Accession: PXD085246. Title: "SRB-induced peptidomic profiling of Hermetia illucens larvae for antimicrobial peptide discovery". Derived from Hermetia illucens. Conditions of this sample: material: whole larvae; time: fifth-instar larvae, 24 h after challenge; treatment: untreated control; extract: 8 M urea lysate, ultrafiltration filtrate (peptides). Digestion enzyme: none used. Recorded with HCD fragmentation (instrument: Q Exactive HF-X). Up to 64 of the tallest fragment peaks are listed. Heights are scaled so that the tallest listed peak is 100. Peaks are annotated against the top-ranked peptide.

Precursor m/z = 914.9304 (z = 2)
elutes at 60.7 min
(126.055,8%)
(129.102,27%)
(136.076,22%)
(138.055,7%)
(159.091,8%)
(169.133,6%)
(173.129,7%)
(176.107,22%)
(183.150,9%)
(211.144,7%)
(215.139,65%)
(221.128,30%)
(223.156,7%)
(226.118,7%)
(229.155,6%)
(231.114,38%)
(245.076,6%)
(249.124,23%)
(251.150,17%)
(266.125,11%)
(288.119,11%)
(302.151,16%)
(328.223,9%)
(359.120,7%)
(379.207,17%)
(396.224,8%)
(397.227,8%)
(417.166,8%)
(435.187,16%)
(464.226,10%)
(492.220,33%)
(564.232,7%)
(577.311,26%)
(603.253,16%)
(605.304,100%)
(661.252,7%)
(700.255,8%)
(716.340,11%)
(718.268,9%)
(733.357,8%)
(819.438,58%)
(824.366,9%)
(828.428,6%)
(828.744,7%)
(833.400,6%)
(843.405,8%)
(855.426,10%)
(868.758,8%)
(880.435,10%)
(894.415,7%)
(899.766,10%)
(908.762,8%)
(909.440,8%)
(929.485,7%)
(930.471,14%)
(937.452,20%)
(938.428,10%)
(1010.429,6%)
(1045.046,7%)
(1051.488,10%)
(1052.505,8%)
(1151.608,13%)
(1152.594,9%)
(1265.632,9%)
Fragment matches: {"y(2) +PV": 215.14, "y(3) +L": 328.22, "y(8)": 819.44, "y(12)": 1265.63, "b(2) +FT": 249.12, "b(4) +AD": 435.19, "b(5) +E": 564.23, "b(9)": 1010.43, "y(9)-H2O": 929.49, "y(9)-NH3": 930.47, "b(2)-H2O": 231.11, "b(3)-H2O": 302.15, "b(6)-NH3": 661.25, "b(7)-NH3": 718.27, "a(2)": 221.13, "internal GAH": 266.13, "internal TAD": 288.12, "internal DEN": 359.12, "internal GAHL": 379.21, "internal TADE": 417.17, "internal PEGAH": 492.22, "internal PEGAHL": 605.30}
Best hit: FTADENGFQPEGAHLPV
Posterior probability: 90%
Mods: none; Calculated mass: 1827.8428 Da; Precursor mass error: +1.9 ppm; Intensity explained: 54%; Bonds covered: 6 of 16; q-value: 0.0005; Precursor neutral mass: 1827.846 Da